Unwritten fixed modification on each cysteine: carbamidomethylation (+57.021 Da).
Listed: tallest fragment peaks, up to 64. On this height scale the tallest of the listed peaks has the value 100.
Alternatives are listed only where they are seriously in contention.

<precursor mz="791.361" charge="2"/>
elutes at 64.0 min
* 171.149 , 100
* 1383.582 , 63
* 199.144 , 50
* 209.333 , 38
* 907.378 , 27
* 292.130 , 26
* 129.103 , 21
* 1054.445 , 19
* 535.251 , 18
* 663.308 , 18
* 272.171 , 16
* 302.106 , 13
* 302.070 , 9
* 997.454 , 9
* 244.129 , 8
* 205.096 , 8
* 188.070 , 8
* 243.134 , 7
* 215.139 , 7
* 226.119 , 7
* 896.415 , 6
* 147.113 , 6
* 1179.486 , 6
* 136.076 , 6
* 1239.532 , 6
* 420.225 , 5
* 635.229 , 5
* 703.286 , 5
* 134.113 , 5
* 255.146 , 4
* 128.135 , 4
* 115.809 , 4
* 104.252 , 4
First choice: VVGSGQFDEGADKSW (99%)
PTMs: none
Explained intensity: 65%
Bond coverage: 9 of 14
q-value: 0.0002
Observed mass: 1580.707 Da
Order not fixed by the main ion series: G3-S4, G5-Q6, D8-E9, G10-A11
Identified fragments: 171.149 -> a2, 199.144 -> b2, 205.096 -> y1, 244.129 -> DK internal, 292.130 -> y2, 420.225 -> y3, 535.251 -> y4, 663.308 -> y6, 907.378 -> y8, 1054.445 -> y9, 1239.532 -> y11, 1383.582 -> y13

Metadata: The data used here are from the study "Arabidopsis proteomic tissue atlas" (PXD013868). In terms of species, the sample is from Arabidopsis thaliana. Conditions of this sample: strain: Columbia-0; genotype: wild type. Protein digestion was performed with trypsin. Acquired on Q Exactive HF with HCD.